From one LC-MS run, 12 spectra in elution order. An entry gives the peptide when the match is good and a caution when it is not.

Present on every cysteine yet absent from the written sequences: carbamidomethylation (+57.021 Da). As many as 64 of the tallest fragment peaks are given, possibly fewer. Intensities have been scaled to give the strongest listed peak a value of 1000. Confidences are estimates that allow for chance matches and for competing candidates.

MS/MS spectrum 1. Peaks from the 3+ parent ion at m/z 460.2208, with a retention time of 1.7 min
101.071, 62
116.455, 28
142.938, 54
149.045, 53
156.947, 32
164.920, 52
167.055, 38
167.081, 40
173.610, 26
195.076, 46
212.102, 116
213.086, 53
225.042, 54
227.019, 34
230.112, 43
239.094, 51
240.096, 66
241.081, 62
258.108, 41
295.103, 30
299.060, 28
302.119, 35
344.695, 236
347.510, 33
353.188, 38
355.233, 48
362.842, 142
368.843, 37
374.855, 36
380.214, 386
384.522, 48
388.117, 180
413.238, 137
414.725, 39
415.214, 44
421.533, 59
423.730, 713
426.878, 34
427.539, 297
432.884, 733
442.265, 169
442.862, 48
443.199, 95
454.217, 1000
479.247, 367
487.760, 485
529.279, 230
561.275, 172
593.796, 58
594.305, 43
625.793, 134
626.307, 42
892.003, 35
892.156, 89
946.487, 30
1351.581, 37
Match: QEM[Oxidation]QSAGSQR[Dimethyl]GR, 0.75 or QEM[Oxidation]QSAGSQRGR[Dimethyl], 0.10 or none of these, 0.15
Localization is not certain.
Protein: Heterogeneous nuclear ribonucleoprotein A3 (HNRNPA3, P51991)
Ion assignments, taking the likeliest candidate: 101.071: a1; 230.112: a2; 240.096: b2-H2O; 241.081: b2-NH3; 258.108: b2; 344.695: y6^2+; 380.214: y7^2+; 388.117: b3-NH3; 414.725: y8-H2O^2+; 415.214: y8-NH3^2+; 423.730: y8^2+; 454.217: parent-H2O^3+; 479.247: y9-NH3^2+; 487.760: y9^2+; 529.279: y10-CH4SO^2+; 561.275: y10^2+; 593.796: y11-CH4SO^2+; 625.793: y11^2+

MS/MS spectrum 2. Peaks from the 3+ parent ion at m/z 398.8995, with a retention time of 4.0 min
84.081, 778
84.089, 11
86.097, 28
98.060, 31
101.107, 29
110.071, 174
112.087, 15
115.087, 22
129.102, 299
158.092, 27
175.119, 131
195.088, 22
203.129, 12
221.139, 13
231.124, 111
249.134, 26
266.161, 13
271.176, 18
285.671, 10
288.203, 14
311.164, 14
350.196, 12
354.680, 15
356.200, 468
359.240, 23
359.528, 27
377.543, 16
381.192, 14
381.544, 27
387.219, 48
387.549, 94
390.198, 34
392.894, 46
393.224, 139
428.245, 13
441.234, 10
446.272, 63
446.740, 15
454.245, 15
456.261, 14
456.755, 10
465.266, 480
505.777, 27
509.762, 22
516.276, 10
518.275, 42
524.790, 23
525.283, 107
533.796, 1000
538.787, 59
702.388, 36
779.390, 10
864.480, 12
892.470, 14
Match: KHGR[Dimethyl]GGQSALR, 0.85 or none of these, 0.15
Error: +2.1 ppm
Protein: Eukaryotic peptide chain release factor subunit 1 (ETF1, P62495)
Order not shown by the fragments: G3-Q7
Ion assignments: 84.081: immonium K-NH3; 86.097: immonium L/I; 101.107: a1; 110.071: immonium H; 112.087: immonium R-NH3; 158.092: y1-NH3; 175.119: y1; 195.088: int HG; 249.134: b2-NH3; 266.161: b2; 271.176: y2-NH3; 288.203: y2; 356.200: y10^3+; 359.240: y3; 392.894: parent-H2O^3+; 393.224: parent-NH3^3+; 428.245: y8-NH3^2+; 446.272: y4; 454.245: b9^2+; 456.261: y9-H2O^2+; 456.755: y9-NH3^2+; 465.266: y9^2+; 524.790: y10-H2O^2+; 525.283: y10-NH3^2+; 533.796: y10^2+

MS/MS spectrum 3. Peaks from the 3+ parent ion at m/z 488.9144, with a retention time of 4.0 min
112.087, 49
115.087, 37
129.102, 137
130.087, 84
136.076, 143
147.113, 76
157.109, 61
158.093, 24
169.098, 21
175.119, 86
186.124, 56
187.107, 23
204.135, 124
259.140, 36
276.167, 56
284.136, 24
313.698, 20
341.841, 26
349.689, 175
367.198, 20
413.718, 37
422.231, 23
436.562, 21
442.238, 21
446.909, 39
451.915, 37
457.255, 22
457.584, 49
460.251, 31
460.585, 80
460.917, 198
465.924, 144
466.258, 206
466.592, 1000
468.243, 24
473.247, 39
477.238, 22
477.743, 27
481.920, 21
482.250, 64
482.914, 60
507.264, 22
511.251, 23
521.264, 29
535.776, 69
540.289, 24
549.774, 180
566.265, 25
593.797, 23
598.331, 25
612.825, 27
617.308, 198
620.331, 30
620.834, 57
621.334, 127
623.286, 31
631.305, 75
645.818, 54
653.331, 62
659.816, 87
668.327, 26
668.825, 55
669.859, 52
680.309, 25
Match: ARGR[Dimethyl]GGDQQSGYGK, 0.45 or AR[Dimethyl]GRGGDQQSGYGK, 0.40 or none of these, 0.15
Localization is not certain.
Protein: Isoform 3 of Heterogeneous nuclear ribonucleoprotein D0 (HNRNPD, Q14103-3)
Ion assignments, taking the likeliest candidate: 112.087: immonium R-NH3; 129.102: y1-H2O; 130.087: y1-NH3; 136.076: immonium Y; 147.113: y1; 186.124: y2-H2O; 187.107: y2-NH3; 204.135: y2; 349.689: b7^2+; 367.198: y3; 413.718: b8^2+; 477.743: b9^2+; 482.914: parent-H2O^3+; 511.251: y5; 521.264: b10^2+; 549.774: b11^2+; 631.305: b12^2+; 659.816: b13^2+

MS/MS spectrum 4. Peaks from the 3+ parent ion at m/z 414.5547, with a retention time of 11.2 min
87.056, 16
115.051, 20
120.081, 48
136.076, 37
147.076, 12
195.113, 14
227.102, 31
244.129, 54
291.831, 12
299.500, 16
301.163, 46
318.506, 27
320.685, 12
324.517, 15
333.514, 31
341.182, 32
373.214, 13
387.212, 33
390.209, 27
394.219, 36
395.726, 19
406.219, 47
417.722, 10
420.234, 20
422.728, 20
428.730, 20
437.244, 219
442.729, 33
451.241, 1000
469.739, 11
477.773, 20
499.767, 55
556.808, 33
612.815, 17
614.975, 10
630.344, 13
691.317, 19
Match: GGFGR[Dimethyl]GRGQPPQ, 0.20 or GGFGRGR[Dimethyl]GQPPQ, 0.20 or none of these, 0.60
Localization is not certain.
Ion assignments, taking the likeliest candidate: 87.056: a2; 115.051: b2; 120.081: immonium F; 147.076: y1; 195.113: int PP; 227.102: y2-NH3; 244.129: y2; 341.182: y3; 387.212: b8^2+; 442.729: b9-NH3^2+; 451.241: b9^2+; 499.767: b10^2+

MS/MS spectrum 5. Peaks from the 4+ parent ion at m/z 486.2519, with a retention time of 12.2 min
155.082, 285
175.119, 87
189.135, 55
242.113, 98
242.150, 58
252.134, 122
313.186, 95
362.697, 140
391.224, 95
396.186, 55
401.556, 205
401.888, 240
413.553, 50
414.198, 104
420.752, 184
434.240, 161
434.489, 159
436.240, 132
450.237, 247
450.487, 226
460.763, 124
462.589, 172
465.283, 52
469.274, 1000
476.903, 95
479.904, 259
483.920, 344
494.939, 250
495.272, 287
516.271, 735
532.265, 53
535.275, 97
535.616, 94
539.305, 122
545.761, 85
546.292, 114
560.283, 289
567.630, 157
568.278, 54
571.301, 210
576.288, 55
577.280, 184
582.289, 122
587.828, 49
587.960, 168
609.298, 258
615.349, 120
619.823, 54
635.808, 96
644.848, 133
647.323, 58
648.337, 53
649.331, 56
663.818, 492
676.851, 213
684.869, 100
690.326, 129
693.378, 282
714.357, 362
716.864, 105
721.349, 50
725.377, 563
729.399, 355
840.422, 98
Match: SGPPGPPGGPGM[Oxidation]PPGGR[Dimethyl]GRGR, 0.40 or SGPPGPPGGPGM[Oxidation]PPGGRGR[Dimethyl]GR, 0.40 or none of these, 0.20
Localization is not certain.
Protein: Far upstream element-binding protein 2 (KHSRP, Q92945)
Ion assignments, taking the likeliest candidate: 175.119: y1; 242.113: b3; 252.134: int GPP; 313.186: y9^3+; 396.186: b5; 413.553: y12^3+; 420.752: y8^2+; 450.237: y19^4+; 450.487: y19^4+ iso1; 460.763: y9-NH3^2+; 469.274: y9^2+; 483.920: y15^3+; 516.271: y16^3+; 535.275: y17^3+; 539.305: y11-CH4SO^2+; 567.630: y18^3+; 571.301: y11^2+; 587.828: y12-CH4SO^2+; 619.823: y12^2+; 644.848: y14-CH4SO^2+; 647.323: b8; 648.337: y13^2+; 676.851: y14^2+; 693.378: y15-CH4SO^2+; 716.864: y15-NH3^2+; 725.377: y15^2+

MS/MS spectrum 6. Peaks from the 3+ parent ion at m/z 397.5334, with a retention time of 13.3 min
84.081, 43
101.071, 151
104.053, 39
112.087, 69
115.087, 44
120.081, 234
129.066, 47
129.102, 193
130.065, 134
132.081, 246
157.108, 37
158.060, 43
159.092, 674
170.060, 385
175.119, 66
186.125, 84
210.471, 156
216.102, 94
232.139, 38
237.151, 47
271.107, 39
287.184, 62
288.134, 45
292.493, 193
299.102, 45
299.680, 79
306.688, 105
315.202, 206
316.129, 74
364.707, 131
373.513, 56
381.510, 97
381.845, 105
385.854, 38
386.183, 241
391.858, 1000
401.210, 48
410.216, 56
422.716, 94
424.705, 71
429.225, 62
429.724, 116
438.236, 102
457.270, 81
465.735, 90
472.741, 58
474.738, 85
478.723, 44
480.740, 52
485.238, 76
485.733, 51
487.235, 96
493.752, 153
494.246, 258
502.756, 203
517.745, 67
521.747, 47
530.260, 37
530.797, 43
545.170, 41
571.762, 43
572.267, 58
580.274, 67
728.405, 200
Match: WEMDRGR[Dimethyl]GR, 0.65 or WEMDR[Dimethyl]GRGR, 0.20
Localization is not certain.
Protein: Suppressor of SWI4 1 homolog (PPAN, Q9NQ55)
Ion assignments, taking the likeliest candidate: 104.053: immonium M; 112.087: immonium R-NH3; 157.108: y1-H2O; 159.092: immonium W; 175.119: y1; 232.139: y2; 237.151: y4^2+; 288.134: a2; 292.493: y7^3+; 306.688: y5-NH3^2+; 315.202: y5^2+; 316.129: b2; 391.858: parent-NH3^3+; 429.225: y7-H2O^2+; 429.724: y7-NH3^2+; 438.236: y7^2+; 493.752: y8-H2O^2+; 494.246: y8-NH3^2+; 502.756: y8^2+

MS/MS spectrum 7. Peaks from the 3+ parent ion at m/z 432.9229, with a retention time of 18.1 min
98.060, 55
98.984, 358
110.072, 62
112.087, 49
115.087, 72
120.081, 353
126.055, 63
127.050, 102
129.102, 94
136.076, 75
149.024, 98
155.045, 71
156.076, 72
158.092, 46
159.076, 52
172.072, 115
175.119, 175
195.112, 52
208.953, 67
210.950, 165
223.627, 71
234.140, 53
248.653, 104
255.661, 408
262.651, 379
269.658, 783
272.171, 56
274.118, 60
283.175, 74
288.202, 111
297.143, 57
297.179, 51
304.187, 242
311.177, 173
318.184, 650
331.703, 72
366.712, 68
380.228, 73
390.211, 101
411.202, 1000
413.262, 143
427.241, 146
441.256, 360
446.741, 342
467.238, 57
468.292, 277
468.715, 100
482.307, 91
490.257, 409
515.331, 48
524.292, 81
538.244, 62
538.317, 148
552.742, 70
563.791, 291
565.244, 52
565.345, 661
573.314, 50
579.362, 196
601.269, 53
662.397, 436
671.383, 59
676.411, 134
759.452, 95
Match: GR[Dimethyl]GAAPPPPPVPR, 0.80 or none of these, 0.20
Ion assignments: 112.087: immonium R-NH3; 158.092: y1-NH3; 175.119: y1; 269.658: b6^2+; 272.171: y2; 283.175: y5^2+; 318.184: b7^2+; 331.703: y6^2+; 366.712: b8^2+; 380.228: y7^2+; 413.262: a5; 441.256: b5; 468.292: y4; 565.345: y5; 662.397: y6; 759.452: y7

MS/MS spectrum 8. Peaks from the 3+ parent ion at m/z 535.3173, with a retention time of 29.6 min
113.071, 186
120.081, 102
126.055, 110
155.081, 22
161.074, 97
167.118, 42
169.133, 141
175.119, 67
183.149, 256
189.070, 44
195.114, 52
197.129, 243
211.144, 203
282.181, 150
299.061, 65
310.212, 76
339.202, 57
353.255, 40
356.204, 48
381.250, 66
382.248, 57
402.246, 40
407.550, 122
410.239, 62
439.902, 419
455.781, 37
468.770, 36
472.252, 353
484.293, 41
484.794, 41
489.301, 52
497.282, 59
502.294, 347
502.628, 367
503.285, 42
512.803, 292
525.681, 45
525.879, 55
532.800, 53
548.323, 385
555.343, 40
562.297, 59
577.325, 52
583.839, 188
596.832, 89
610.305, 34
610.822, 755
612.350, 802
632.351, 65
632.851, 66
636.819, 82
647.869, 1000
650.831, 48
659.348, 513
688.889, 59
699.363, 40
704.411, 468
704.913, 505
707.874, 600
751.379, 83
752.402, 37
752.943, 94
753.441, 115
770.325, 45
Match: VPLAGAAGGPGIGR[Dimethyl]AAGR[Dimethyl], 0.80 or none of these, 0.20
Ion assignments: 169.133: a2; 197.129: b2; 282.181: int PLA; 310.212: b3; 339.202: int PLAG; 353.255: a4; 381.250: b4; 402.246: y4; 410.239: int PLAGA; 455.781: y9^2+; 484.293: y10^2+; 484.794: y10^2+ iso1; 502.294: y17^3+; 502.628: y17^3+ iso1; 512.803: y11^2+; 548.323: y12^2+; 583.839: y13^2+; 612.350: y14^2+; 647.869: y15^2+; 704.411: y16^2+; 704.913: y16^2+ iso1; 752.943: y17^2+; 753.441: y17^2+ iso1

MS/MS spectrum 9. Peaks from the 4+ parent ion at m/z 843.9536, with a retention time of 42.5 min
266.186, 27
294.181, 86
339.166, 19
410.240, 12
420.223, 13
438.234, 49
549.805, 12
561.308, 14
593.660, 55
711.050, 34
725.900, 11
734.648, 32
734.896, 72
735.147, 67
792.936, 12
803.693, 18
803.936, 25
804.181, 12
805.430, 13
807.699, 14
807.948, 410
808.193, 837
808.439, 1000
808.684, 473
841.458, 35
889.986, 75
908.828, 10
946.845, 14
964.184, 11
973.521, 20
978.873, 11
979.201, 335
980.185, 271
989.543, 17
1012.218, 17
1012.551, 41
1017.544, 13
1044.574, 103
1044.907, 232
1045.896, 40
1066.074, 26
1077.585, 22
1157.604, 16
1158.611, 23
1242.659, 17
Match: GSPPVPGGPR[Dimethyl]QPSPGPTPPPFPGNR[Dimethyl]GTALGGGSIR, 0.30 or none of these, 0.70
Ion assignments: 339.166: b4; 410.240: a5; 420.223: b5-H2O; 438.234: b5; 561.308: y17^3+; 593.660: y18^3+; 711.050: y22^3+; 792.936: y16^2+; 841.458: y17^2+; 889.986: y18^2+; 908.828: y27^3+; 946.845: y29^3+; 979.201: y30^3+; 1012.218: y31^3+; 1012.551: y31^3+ iso1; 1017.544: y21^2+; 1044.574: y32^3+; 1044.907: y32^3+ iso1; 1066.074: y22^2+; 1242.659: b13

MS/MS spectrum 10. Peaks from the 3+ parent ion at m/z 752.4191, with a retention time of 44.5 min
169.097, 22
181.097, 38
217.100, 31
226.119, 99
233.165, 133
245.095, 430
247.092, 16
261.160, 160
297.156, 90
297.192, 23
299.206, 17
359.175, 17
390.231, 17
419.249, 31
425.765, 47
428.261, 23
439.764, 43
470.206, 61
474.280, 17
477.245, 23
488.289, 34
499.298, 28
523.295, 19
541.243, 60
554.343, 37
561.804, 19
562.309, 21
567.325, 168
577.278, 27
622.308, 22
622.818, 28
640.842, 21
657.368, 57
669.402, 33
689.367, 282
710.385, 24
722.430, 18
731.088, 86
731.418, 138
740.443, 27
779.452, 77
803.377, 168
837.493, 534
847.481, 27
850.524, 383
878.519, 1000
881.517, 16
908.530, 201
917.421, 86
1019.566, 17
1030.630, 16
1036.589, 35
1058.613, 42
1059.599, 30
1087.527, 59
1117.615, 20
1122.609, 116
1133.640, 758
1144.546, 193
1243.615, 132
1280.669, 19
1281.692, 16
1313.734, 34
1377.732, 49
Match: [Dimethyl]-AAGRGIPAGVPM[Oxidation]PQAPAGLAGPVR, 0.90
Error: -0.6 ppm
Protein: Small nuclear ribonucleoprotein-associated proteins B and B' (SNRPB, P14678)
Order not shown by the fragments: A1-I6, P7-A8, G18-L19, G21-R24
Ion assignments: 169.097: int PA; 217.100: int PM[Oxidation]-CO; 226.119: int PQ; 245.095: int PM[Oxidation]; 297.156: int PQA; 390.231: b9^2+; 419.249: y9^2+; 428.261: y4; 439.764: b10^2+; 470.206: int PM[Oxidation]PQ; 488.289: b11^2+; 499.298: y5; 541.243: int PM[Oxidation]PQA; 554.343: b6; 561.804: b12^2+; 562.309: b12^2+ iso1; 567.325: y12^2+; 640.842: y13^2+; 657.368: y14-CH4SO^2+; 669.402: y7; 689.367: y14^2+; 722.430: b8; 731.088: parent-CH4SO^3+; 731.418: parent-CH4SO^3+ iso1; 740.443: y8; 779.452: b9; 837.493: y9; 850.524: a10; 878.519: b10; 908.530: y10; 1019.566: y11-NH3; 1036.589: y11; 1058.613: b12-CH4SO; 1122.609: b12; 1133.640: y12; 1280.669: y13; 1313.734: y14-CH4SO; 1377.732: y14

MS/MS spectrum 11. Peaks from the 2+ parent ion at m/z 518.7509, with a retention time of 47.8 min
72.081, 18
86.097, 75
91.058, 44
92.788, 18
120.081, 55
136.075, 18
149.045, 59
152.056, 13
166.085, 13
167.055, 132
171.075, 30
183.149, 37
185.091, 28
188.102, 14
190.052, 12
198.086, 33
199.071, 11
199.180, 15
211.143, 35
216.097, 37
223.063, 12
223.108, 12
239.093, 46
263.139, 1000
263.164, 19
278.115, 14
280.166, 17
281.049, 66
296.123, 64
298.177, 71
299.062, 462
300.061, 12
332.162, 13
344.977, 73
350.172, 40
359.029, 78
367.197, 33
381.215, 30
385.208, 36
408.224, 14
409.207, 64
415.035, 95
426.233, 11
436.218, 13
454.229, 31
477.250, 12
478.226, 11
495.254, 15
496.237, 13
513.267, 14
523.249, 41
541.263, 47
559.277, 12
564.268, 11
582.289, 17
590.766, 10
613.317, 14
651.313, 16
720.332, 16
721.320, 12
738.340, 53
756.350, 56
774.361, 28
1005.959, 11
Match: QSPLSSSSPF, 0.99
Error: -0.0 ppm
Protein: WAS/WASL-interacting protein family member 1 (WIPF1, O43516)
Order not shown by the fragments: Q1-S2, P3-L4
Ion assignments: 86.097: immonium L/I; 120.081: immonium F; 166.085: y1; 183.149: int PL-CO; 185.091: int SP; 188.102: a2; 198.086: b2-H2O; 199.071: b2-NH3; 211.143: int PL; 216.097: b2; 263.139: y2; 280.166: int SPL-H2O; 296.123: b3-NH3; 298.177: int SPL; 332.162: y3-H2O; 350.172: y3; 385.208: int SPLS; 408.224: b4-H2O; 409.207: b4-NH3; 426.233: b4; 495.254: b5-H2O; 496.237: b5-NH3; 513.267: b5; 582.289: b6-H2O; 756.350: b8-H2O; 774.361: b8

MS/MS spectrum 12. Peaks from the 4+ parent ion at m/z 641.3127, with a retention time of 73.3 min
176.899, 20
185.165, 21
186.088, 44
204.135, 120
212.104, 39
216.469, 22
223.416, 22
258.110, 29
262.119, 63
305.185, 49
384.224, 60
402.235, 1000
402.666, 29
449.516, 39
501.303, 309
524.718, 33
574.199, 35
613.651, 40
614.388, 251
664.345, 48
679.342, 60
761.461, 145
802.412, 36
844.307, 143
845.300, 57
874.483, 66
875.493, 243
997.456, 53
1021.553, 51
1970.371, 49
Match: GQGNWNM[Oxidation]GPPGGLQEFNFIVPTGK with an M+1 precursor, 0.75 or GQGNW[Oxidation]NMGPPGGLQEFNFIVPTGK with an M+1 precursor, 0.10 or none of these, 0.15
Localization is not certain.
Protein: Far upstream element-binding protein 1 (FUBP1, Q96AE4)
Ion assignments, taking the likeliest candidate: 186.088: b2; 204.135: y2; 212.104: int PGG; 258.110: int QE; 262.119: int FN; 305.185: y3; 384.224: y4-H2O; 402.235: y4; 501.303: y5; 614.388: y6; 761.461: y7; 802.412: y15^2+; 844.307: b8-NH3; 875.493: y8

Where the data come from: Biological source: Homo sapiens. The study asks how inhibiting Type I protein arginine methyltransferases with GSK3368712 changes arginine methylation in cancer cell lines. Cells were treated with DMSO, GSK3368712, the PRMT5 inhibitor GSK3203591 or both for 4 days. Methylated peptides were enriched with antibodies against monomethyl, asymmetric dimethyl and symmetric dimethyl arginine. Proteins were digested with trypsin. These are HCD spectra.